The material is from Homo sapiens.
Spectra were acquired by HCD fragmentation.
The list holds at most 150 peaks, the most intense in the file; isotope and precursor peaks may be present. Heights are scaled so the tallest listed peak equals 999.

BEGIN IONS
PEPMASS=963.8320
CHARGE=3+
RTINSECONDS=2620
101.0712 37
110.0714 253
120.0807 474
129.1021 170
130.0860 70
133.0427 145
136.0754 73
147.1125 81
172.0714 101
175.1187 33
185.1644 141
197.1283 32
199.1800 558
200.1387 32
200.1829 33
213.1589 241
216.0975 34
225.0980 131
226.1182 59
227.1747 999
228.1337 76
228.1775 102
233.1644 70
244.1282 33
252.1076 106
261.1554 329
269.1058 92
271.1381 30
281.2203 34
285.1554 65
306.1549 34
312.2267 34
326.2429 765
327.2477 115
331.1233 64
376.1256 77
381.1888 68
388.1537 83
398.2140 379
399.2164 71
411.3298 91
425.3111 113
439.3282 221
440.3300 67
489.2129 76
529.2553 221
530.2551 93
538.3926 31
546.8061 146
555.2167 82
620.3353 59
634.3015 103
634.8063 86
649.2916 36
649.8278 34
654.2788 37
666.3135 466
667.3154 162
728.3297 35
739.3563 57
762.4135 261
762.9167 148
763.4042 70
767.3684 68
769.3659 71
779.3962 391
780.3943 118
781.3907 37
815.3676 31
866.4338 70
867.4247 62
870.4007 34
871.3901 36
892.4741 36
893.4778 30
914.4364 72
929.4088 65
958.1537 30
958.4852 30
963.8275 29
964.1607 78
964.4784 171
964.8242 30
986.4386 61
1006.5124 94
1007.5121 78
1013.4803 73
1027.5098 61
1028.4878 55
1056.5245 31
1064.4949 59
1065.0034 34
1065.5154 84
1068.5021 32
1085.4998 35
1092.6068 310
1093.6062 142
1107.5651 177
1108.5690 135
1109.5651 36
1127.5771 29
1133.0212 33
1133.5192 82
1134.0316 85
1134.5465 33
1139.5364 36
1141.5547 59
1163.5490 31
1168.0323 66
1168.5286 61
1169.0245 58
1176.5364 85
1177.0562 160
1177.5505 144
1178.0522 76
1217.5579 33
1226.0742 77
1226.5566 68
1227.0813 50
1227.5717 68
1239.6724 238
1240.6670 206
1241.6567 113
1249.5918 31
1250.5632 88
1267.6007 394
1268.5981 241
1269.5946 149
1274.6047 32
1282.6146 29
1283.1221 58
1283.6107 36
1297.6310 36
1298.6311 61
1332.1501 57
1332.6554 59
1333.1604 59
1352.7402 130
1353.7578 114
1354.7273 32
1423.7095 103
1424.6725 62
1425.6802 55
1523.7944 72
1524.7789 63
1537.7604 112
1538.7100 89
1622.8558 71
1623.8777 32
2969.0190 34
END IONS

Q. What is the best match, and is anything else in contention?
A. ILVLVSHSQDFLNGVC[+57.0215]TNIIHMHNK, 99%

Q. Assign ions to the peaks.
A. y1 (147.1125); y2 (261.1554); y3 (398.2140); y4 (529.2553); y5 (666.3135); y6 (779.3962); y7 (892.4741); y8 (1006.5124); y9 (1107.5651); y10 (1267.6007); y10 2+ (634.3015); y12 (1423.7095); y13 (1537.7604); y13 2+ (769.3659); y18 2+ (1064.4949); y19 2+ (1133.0212); y20 2+ (1176.5364); y21 2+ (1226.0742); y22 2+ (1282.6146); y23 2+ (1332.1501); b2 (227.1747); b3 (326.2429); b4 (439.3282); b5 (538.3926); b10 (1092.6068); b10 2+ (546.8061); b11 (1239.6724); b11 2+ (620.3353); b12 (1352.7402); b14 (1523.7944); b14 2+ (762.4135); b15 (1622.8558); y1-H2O (129.1021); y1-NH3 (130.0860); y2-NH3 (244.1282); y3-NH3 (381.1888); y5-NH3 (649.2916); y10-H2O (1249.5918); y10-NH3 (1250.5632); y20-NH3 2+ (1168.0323); y21-NH3 2+ (1217.5579); a2 (199.1800); a4 (411.3298); prec-NH3 3+ (958.1537); prec 3+ (963.8275); int(NG) (172.0714); int(LV-CO) (185.1644); int(LN-CO) (200.1387); int(LV) (213.1589); int(SQ) (216.0975); int(SH) (225.0980); int(LN) (228.1337); int(HN) (252.1076); int(HM) (269.1058); int(NGV) (271.1381); int(LNG) (285.1554); int(VLV) (312.2267); int(SQD) (331.1233); int(C[+57.0215]TN) (376.1256); int(LVLV) (425.3111); int(C[+57.0215]TNI) (489.2129); imm(Q) (101.0712); imm(H) (110.0714); imm(F) (120.0807); imm(C(cam)) (133.0427); a2 isotope (200.1829); b2 isotope (228.1775); b3 isotope (327.2477); y3 isotope (399.2164); b4 isotope (440.3300); y4 isotope (530.2551); y10 2+ isotope (634.8063); y5 isotope (667.3154); b14 2+ isotope (762.9167); y6 isotope (780.3943); y6 2nd isotope (781.3907); y7 isotope (893.4778); prec-NH3 3+ isotope (958.4852); prec 3+ isotope (964.1607); y8 isotope (1007.5121); y18 2+ isotope (1065.0034); b10 isotope (1093.6062); y9 isotope (1108.5690); y9 2nd isotope (1109.5651); y19 2+ isotope (1133.5192); y20-NH3 2+ isotope (1168.5286); y20-NH3 2+ 2nd isotope (1169.0245); b11 isotope (1240.6670); y10 isotope (1268.5981); y10 2nd isotope (1269.5946); y22 2+ isotope (1283.1221); y23 2+ isotope (1332.6554); y23 2+ 2nd isotope (1333.1604)

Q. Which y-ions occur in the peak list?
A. y1, y2, y3, y4, y5, y6, y7, y8, y9, y10, y12, y13, y18, y19, y20, y21, y22 and y23.

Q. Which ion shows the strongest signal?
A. The peak at m/z 227.1747 comes from b2, that is, the first 2 residues (IL), charge 1+.